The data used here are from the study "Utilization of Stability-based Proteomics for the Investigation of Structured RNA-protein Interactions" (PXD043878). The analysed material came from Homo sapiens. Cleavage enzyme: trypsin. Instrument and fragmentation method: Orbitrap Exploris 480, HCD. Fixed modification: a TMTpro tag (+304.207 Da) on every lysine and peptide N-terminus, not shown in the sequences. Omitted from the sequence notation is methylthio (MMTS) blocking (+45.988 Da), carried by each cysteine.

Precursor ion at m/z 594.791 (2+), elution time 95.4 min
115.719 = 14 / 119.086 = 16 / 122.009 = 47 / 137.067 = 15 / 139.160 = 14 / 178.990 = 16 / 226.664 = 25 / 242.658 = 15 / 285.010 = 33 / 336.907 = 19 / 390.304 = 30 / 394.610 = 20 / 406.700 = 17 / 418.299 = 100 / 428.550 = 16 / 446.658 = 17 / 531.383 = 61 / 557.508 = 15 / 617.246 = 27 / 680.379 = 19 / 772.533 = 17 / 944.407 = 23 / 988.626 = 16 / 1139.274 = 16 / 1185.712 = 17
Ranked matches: {"LICCDIL": "90%"}
Modified residues: only the fixed ones; Formula: C44[13C]7H90N8[15N]2O13S4; Explained intensity: 37%; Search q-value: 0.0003; Neutral mass: 1187.567 Da; Specificity: one end was not made by the enzyme; Order not shown by the fragments: C4-D5
Peak identities:
- 390.304: a1
- 418.299: b1
- 531.383: b2
- 680.379: b3
- 944.407: b5